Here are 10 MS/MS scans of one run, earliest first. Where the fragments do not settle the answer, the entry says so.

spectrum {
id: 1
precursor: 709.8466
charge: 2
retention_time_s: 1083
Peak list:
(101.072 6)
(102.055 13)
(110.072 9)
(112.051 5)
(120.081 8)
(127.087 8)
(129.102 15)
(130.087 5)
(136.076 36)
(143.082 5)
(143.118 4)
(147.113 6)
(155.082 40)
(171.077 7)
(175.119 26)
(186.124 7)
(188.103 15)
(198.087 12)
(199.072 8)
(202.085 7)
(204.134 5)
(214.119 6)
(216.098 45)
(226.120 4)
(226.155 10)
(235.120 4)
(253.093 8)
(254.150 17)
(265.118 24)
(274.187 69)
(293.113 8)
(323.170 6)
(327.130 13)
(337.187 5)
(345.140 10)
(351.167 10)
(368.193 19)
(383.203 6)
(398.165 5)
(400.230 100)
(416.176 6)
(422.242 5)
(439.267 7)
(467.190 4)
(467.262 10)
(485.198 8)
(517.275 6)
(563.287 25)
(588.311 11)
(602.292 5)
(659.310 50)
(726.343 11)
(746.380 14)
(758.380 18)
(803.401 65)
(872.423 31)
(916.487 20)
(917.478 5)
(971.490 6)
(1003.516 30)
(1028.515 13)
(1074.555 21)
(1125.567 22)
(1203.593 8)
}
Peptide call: YEPGVNVGSDPQR isolated at M+1
Confidence: good, 90%
Close rivals: n/a
Peak annotations: [(400.23, "y(3)"), (659.31, "y(6)"), (136.08, "Imm-Y"), (872.42, "y(8)"), (175.12, "y(1)"), (563.29, "y(11)++"), (265.12, "a(2)"), (1125.57, "y(11)"), (368.19, "int. PGVN"), (758.38, "y(7)"), (254.15, "int. PGV"), (102.06, "Imm-E"), (1028.52, "y(10)"), (467.26, "int. PGVNV"), (293.11, "b(2)"), (383.20, "y(3)-NH3"), (101.07, "Imm-Q"), (971.49, "y(9)"), (602.29, "y(5)")]

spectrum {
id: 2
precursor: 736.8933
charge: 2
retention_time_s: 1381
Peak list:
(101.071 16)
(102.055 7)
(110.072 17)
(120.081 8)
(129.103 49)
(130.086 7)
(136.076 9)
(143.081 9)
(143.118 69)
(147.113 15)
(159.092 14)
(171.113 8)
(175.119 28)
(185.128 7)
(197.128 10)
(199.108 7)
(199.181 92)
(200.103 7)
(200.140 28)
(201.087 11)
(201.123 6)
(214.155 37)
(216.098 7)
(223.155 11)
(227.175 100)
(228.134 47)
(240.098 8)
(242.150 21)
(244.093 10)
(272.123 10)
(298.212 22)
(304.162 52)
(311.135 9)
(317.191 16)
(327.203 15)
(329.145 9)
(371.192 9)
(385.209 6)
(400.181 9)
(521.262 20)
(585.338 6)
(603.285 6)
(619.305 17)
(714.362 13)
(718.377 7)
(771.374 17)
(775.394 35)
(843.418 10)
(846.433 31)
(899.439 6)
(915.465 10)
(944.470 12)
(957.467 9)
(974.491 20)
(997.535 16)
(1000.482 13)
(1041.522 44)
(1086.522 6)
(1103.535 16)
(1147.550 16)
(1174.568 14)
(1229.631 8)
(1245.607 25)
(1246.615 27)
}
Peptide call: LIAAEQAGVTVDER isolated at M+1
Confidence: firm, 99%
Close rivals: n/a
Peak annotations: [(227.18, "b(2)"), (199.18, "a(2)"), (304.16, "y(2)"), (228.13, "int. AGV"), (775.39, "y(7)"), (846.43, "y(8)"), (175.12, "y(1)"), (1246.62, "y(12) isotope"), (1245.61, "y(12)"), (298.21, "b(3)"), (974.49, "y(9)"), (619.31, "y(5)"), (1103.54, "y(10)"), (101.07, "Imm-Q"), (1174.57, "y(11)"), (272.12, "int. AAE"), (957.47, "y(9)-NH3"), (311.14, "int. AEQ-H2O"), (329.15, "int. AEQ"), (400.18, "int. AAEQ"), (102.06, "Imm-E"), (718.38, "y(6)"), (385.21, "int. IAAE")]

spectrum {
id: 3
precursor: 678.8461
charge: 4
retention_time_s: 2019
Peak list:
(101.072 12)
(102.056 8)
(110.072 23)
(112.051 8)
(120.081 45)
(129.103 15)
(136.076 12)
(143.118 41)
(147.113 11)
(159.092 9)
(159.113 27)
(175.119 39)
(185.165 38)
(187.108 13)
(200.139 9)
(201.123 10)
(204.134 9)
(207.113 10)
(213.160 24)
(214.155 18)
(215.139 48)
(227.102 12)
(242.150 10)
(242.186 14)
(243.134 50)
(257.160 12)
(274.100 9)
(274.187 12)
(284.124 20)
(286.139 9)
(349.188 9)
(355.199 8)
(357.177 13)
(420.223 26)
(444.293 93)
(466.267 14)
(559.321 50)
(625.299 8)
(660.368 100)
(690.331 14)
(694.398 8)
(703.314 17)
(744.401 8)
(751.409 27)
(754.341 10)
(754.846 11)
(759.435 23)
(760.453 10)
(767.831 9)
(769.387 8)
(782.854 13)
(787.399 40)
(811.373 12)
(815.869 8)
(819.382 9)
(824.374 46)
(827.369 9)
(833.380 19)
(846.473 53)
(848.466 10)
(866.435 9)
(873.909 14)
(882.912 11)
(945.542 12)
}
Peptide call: IENFDAHLEAHTEGTVVSVTDGIVR isolated at M+3
Confidence: fair, 70%
Close rivals: IENFDAHIEAHTEGTVVSVTDGIVR isolated at M+3, speculative, 30%
Leucine and isoleucine cannot be told apart here.
Peak annotations (first sequence): [(660.37, "y(6)"), (444.29, "y(4)"), (846.47, "y(8)"), (559.32, "y(5)"), (243.13, "b(2)"), (215.14, "a(2)"), (824.37, "b(15)-H2O++"), (120.08, "Imm-F"), (175.12, "y(1)"), (185.17, "int. IV-CO"), (159.11, "int. VS-CO"), (213.16, "int. IV"), (110.07, "Imm-H"), (759.44, "y(7)"), (833.38, "b(15)++"), (873.91, "b(16)-H2O++"), (782.85, "b(14)++"), (187.11, "int. VS"), (357.18, "b(3)"), (257.16, "y(2)-NH3"), (274.19, "y(2)"), (945.54, "y(9)"), (754.85, "b(13)++ isotope"), (882.91, "b(16)++"), (754.34, "b(13)++"), (201.12, "int. TV"), (827.37, "b(7)"), (286.14, "int. DGI"), (102.06, "Imm-E")]

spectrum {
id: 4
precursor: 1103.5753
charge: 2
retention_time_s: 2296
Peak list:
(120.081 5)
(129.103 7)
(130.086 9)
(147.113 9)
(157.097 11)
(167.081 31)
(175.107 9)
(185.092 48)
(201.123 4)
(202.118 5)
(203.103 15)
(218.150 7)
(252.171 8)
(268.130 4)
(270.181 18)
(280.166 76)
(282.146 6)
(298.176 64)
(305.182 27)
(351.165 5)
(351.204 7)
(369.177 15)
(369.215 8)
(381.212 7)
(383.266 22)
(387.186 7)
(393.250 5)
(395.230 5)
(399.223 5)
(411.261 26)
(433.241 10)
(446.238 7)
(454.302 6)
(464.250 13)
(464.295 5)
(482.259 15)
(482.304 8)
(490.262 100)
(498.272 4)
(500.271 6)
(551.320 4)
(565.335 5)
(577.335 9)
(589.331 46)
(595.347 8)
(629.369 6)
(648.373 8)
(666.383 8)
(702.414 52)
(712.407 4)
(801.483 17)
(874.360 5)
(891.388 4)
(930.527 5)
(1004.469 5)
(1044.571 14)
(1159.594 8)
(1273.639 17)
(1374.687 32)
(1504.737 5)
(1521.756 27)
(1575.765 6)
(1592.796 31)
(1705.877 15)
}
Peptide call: TTPSIIAFTNDNEVLVGQSAK isolated at M+1
Confidence: firm, 99%
Close rivals: n/a
Peak annotations: [(490.26, "y(5)"), (280.17, "int. PSI-H2O"), (298.18, "int. PSI"), (702.41, "y(7)"), (185.09, "b(2)-H2O"), (589.33, "y(6)"), (1374.69, "y(13)"), (1592.80, "y(15)"), (1521.76, "y(14)"), (305.18, "y(3)"), (411.26, "int. PSII"), (270.18, "int. LVG"), (801.48, "y(8)"), (1273.64, "y(12)"), (369.18, "b(4)-H2O"), (1705.88, "y(16)"), (203.10, "b(2)"), (482.26, "b(5)-H2O"), (1044.57, "y(10)"), (157.10, "int. VG"), (433.24, "y(4)"), (130.09, "y(1)-NH3"), (175.11, "a(2)"), (147.11, "y(1)"), (1159.59, "y(11)"), (666.38, "b(7)-H2O"), (595.35, "b(6)-H2O"), (129.10, "y(1)-H2O"), (218.15, "y(2)"), (387.19, "b(4)"), (282.15, "b(3)-H2O"), (629.37, "int. PSIIAF"), (1575.77, "y(15)-NH3"), (500.27, "b(5)"), (930.53, "y(9)"), (399.22, "int. TPSI"), (1504.74, "y(14)-NH3"), (120.08, "Imm-F"), (201.12, "y(2)-NH3")]

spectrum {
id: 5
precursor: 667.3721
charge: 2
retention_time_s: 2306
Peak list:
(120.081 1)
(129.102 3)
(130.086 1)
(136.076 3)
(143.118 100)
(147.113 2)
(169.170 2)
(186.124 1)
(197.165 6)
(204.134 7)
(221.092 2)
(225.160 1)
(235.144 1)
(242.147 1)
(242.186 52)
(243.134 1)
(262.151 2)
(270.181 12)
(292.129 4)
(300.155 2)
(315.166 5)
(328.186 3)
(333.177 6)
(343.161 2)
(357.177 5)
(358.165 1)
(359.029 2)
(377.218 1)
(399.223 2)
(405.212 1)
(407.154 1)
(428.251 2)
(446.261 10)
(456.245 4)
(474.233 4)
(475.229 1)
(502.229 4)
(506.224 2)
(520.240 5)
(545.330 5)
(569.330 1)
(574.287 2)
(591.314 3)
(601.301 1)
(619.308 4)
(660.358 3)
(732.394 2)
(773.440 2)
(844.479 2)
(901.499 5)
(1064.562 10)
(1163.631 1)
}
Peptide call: [Carbamidomethyl]-IVYGALDVIEGK
Confidence: good, 90%
Close rivals: n/a
Peak annotations: [(143.12, "a(1)"), (242.19, "a(2)"), (270.18, "b(2)"), (1064.56, "y(10)"), (446.26, "y(4)"), (204.13, "y(2)"), (333.18, "y(3)"), (315.17, "y(3)-H2O"), (545.33, "y(5)"), (901.50, "y(9)"), (357.18, "int. GALD"), (292.13, "int. YGA"), (660.36, "y(6)"), (136.08, "Imm-Y"), (328.19, "int. LDV"), (129.10, "y(1)-H2O"), (300.16, "int. ALD"), (428.25, "y(4)-H2O"), (773.44, "y(7)"), (221.09, "int. YG"), (147.11, "y(1)"), (844.48, "y(8)"), (399.22, "int. ALDV"), (1163.63, "y(11)"), (243.13, "int. IE"), (405.21, "int. YGAL"), (130.09, "y(1)-NH3"), (186.12, "y(2)-H2O")]

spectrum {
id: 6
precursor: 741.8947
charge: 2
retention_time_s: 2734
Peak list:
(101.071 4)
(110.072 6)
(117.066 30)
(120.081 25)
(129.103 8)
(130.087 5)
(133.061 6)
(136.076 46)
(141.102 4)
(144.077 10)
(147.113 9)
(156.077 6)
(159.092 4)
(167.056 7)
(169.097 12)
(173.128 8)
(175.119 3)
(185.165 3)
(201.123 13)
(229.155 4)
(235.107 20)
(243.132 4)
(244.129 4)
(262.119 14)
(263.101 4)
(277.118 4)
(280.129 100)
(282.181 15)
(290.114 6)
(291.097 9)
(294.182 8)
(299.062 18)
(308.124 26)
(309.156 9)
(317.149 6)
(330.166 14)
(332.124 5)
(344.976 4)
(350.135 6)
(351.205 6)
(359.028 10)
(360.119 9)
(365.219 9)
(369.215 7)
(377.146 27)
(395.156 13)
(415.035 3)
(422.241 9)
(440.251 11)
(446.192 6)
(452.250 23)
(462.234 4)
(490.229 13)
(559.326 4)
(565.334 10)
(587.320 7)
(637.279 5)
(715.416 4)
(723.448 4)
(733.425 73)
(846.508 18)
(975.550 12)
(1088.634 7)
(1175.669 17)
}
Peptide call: [Carbamidomethyl]-SYSLEIPALSAFK
Confidence: fair, 70%
Close rivals: n/a
Peak annotations: [(280.13, "a(2)"), (733.43, "y(7)"), (136.08, "Imm-Y"), (117.07, "a(1)"), (377.15, "b(3)-H2O"), (308.12, "b(2)"), (120.08, "Imm-F"), (452.25, "y(4)"), (846.51, "y(8)"), (1175.67, "y(11)"), (282.18, "int. IPA"), (330.17, "int. SLE"), (490.23, "b(4)-H2O"), (201.12, "int. SL"), (395.16, "b(3)"), (169.10, "int. PA"), (975.55, "y(9)"), (440.25, "int. PALSA"), (565.33, "y(5)"), (147.11, "y(1)"), (365.22, "y(3)"), (294.18, "y(2)"), (173.13, "int. SL-CO"), (129.10, "y(1)-H2O"), (369.22, "int. PALS"), (1088.63, "y(10)"), (587.32, "int. PALSAF"), (290.11, "b(2)-H2O"), (637.28, "b(5)"), (130.09, "y(1)-NH3"), (715.42, "y(7)-H2O"), (243.13, "int. LE"), (141.10, "int. PA-CO")]

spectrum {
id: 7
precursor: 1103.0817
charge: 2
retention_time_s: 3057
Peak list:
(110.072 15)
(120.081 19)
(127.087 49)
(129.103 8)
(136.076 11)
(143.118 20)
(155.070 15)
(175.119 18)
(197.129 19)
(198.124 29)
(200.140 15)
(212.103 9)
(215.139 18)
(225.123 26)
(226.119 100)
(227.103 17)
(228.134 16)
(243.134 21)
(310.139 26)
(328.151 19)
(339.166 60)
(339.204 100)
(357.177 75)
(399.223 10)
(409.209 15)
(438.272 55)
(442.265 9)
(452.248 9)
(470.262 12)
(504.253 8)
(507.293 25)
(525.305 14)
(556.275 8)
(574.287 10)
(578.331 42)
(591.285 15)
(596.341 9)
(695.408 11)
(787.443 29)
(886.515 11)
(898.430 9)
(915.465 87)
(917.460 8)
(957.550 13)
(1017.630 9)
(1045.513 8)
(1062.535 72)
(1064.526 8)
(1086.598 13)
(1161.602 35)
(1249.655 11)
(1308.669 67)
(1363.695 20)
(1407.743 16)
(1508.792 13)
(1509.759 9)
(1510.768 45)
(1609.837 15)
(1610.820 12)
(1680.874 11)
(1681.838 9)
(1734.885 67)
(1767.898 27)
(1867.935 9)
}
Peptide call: ELNLPETVFVFPNLSSANGR isolated at M+1
Confidence: good, 90%
Close rivals: n/a
Peak annotations: [(915.47, "y(9)"), (357.18, "b(3)"), (1062.54, "y(10)"), (1308.67, "y(12)"), (1734.89, "y(16)"), (339.17, "b(3)-H2O"), (438.27, "int. LNLP"), (1161.60, "y(11)"), (310.14, "int. PET-H2O"), (225.12, "b(2)-H2O"), (243.13, "b(2)"), (120.08, "Imm-F"), (328.15, "int. PET"), (175.12, "y(1)"), (215.14, "a(2)"), (227.10, "int. PE"), (228.13, "int. LN"), (1407.74, "y(13)"), (591.29, "y(6)"), (200.14, "int. LN-CO"), (1508.79, "y(14)"), (470.26, "b(4)"), (574.29, "int. PETVF"), (212.10, "int. PN"), (452.25, "b(4)-H2O"), (442.27, "a(4)"), (504.25, "y(5)"), (1045.51, "y(10)-NH3")]

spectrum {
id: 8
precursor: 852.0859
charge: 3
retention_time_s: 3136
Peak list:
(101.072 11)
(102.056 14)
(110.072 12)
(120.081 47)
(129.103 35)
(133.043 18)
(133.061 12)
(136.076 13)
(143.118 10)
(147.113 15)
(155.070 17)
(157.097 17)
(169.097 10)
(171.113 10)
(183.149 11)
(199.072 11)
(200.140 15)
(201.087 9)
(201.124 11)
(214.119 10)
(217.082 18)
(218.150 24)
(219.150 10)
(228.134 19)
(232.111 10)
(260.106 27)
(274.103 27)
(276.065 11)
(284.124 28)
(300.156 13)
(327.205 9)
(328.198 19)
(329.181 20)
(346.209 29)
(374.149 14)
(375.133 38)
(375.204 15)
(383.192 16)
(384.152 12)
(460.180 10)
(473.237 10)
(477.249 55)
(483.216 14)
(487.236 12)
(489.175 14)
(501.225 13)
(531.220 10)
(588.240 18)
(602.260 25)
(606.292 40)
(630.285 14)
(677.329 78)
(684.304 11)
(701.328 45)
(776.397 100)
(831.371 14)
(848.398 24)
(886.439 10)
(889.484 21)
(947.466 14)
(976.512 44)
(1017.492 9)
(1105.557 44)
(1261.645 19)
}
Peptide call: VDC[Carbamidomethyl]VNIFVSEGAGVESIVAEMQAK isolated at M+2
Confidence: firm, 99%
Close rivals: n/a
Peak annotations: [(776.40, "y(7)"), (677.33, "y(6)"), (477.25, "y(4)"), (120.08, "Imm-F"), (701.33, "b(6)"), (976.51, "y(9)"), (1105.56, "y(10)"), (606.29, "y(5)"), (375.13, "b(3)"), (129.10, "y(1)-H2O"), (346.21, "y(3)"), (274.10, "int. SEG"), (260.11, "int. C[Carbamidomethyl]V"), (218.15, "y(2)"), (848.40, "b(7)"), (889.48, "y(8)"), (329.18, "y(3)-NH3"), (228.13, "int. NI"), (1261.65, "y(12)"), (328.20, "y(3)-H2O"), (217.08, "int. SE"), (588.24, "b(5)"), (133.04, "Imm-C(cam)"), (157.10, "int. GV"), (200.14, "y(2)-H2O"), (147.11, "y(1)"), (375.20, "int. NIF"), (947.47, "b(8)"), (102.06, "Imm-E"), (489.18, "int. DC[Carbamidomethyl]VN"), (374.15, "int. C[Carbamidomethyl]VN"), (831.37, "b(7)-NH3"), (300.16, "int. VAE"), (487.24, "int. C[Carbamidomethyl]VNI"), (684.30, "b(6)-NH3"), (276.07, "int. DC[Carbamidomethyl]"), (201.12, "y(2)-NH3"), (101.07, "Imm-Q"), (199.07, "int. SE-H2O"), (214.12, "int. VN"), (171.11, "int. VA"), (143.12, "int. VA-CO"), (232.11, "int. C[Carbamidomethyl]V-CO"), (327.21, "int. VNI"), (201.09, "int. AE")]

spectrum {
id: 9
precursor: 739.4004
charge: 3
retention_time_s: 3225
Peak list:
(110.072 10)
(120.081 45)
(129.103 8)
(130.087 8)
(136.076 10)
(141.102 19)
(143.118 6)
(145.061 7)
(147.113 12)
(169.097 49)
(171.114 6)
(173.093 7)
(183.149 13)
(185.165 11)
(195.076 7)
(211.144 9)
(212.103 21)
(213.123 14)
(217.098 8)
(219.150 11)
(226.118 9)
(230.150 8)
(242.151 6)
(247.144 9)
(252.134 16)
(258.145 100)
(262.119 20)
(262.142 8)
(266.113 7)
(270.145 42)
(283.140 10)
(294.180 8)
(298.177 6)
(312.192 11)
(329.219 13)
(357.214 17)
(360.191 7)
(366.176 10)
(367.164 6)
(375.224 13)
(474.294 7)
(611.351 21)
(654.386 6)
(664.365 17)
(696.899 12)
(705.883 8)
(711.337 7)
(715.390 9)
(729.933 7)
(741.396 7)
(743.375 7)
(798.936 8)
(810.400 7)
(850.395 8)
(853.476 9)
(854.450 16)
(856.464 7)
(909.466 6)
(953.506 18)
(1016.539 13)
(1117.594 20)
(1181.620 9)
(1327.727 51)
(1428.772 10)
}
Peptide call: SGLVFNPATPLTYLEHVLDK isolated at M+2
Confidence: firm, 98%
Close rivals: n/a
Peak annotations: [(258.15, "b(3)"), (1327.73, "y(11)"), (169.10, "int. PA"), (120.08, "Imm-F"), (270.15, "int. PAT"), (212.10, "int. NP"), (611.35, "y(5)"), (262.12, "int. FN"), (1117.59, "y(9)"), (141.10, "int. PA-CO"), (357.21, "b(4)"), (664.37, "y(11)++"), (252.13, "int. PAT-H2O"), (375.22, "y(3)"), (183.15, "int. PL-CO"), (1016.54, "y(8)"), (329.22, "a(4)"), (147.11, "y(1)"), (312.19, "int. TPL"), (219.15, "int. VF-CO"), (136.08, "Imm-Y"), (110.07, "Imm-H"), (283.14, "int. NPA"), (366.18, "int. EHV"), (1428.77, "y(12)"), (853.48, "y(7)"), (1181.62, "b(12)-NH3"), (247.14, "int. VF"), (211.14, "int. PL"), (262.14, "y(2)"), (294.18, "int. TPL-H2O"), (129.10, "y(1)-H2O"), (230.15, "a(3)"), (798.94, "y(14)++"), (130.09, "y(1)-NH3"), (705.88, "y(12)-H2O++"), (173.09, "int. AT"), (145.06, "b(2)"), (474.29, "y(4)"), (741.40, "y(13)-H2O++"), (143.12, "int. GL-CO"), (171.11, "int. GL")]

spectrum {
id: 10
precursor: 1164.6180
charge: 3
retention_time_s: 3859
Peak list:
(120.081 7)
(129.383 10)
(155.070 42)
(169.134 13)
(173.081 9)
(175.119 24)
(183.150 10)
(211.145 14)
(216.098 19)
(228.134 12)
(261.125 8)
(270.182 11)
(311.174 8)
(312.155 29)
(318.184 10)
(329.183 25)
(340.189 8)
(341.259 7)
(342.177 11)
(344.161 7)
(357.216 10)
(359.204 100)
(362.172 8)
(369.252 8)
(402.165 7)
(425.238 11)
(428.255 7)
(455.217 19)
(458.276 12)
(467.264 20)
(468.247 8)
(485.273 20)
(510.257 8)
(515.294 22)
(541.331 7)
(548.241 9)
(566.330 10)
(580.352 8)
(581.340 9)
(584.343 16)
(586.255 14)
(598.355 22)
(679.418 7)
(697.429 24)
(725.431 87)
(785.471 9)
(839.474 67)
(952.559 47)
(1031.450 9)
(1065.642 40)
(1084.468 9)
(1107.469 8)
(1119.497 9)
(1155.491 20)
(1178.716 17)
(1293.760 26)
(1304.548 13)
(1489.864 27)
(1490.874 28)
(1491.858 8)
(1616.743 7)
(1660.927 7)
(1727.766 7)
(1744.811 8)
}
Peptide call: GVISQIVPIEDMPYTADGNPVDILLNPLGVPSR isolated at M+2
Confidence: firm, 99%
Close rivals: n/a
Peak annotations: [(359.20, "y(3)"), (725.43, "y(7)"), (839.47, "y(8)"), (952.56, "y(9)"), (1065.64, "y(10)"), (312.16, "int. PVD"), (1490.87, "y(14) isotope"), (1489.86, "y(14)"), (1293.76, "y(12)"), (329.18, "int. ISQ"), (697.43, "b(7)"), (175.12, "y(1)"), (598.36, "b(6)"), (515.29, "y(5)"), (467.26, "b(5)-H2O"), (485.27, "b(5)"), (455.22, "int. PIED"), (216.10, "int. SQ"), (1178.72, "y(11)"), (586.26, "int. PIEDM"), (211.15, "int. PI"), (228.13, "int. LN"), (458.28, "y(4)"), (342.18, "y(3)-NH3"), (270.18, "b(3)"), (425.24, "int. PVDI"), (357.22, "b(4)"), (183.15, "int. PI-CO"), (311.17, "int. NPV"), (580.35, "b(6)-H2O"), (340.19, "int. PIE"), (261.13, "int. PY"), (362.17, "int. PYT"), (468.25, "b(5)-NH3"), (1660.93, "y(16)"), (679.42, "b(7)-H2O"), (344.16, "int. PYT-H2O")]

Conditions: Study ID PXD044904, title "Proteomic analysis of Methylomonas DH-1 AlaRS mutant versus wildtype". organism=Methylomonas sp. Cell lysate proteins (100 µg) in TEAB reduced with DTT, alkylated with IAA, trypsin-digested, desalted on Oasis HLB; nanoLC on PepMap C18 50 cm, 130 min gradient; Q Exactive Plus positive mode, data-dependent top 12. Digested with trypsin. Instrument: Q Exactive Plus; fragmentation: HCD.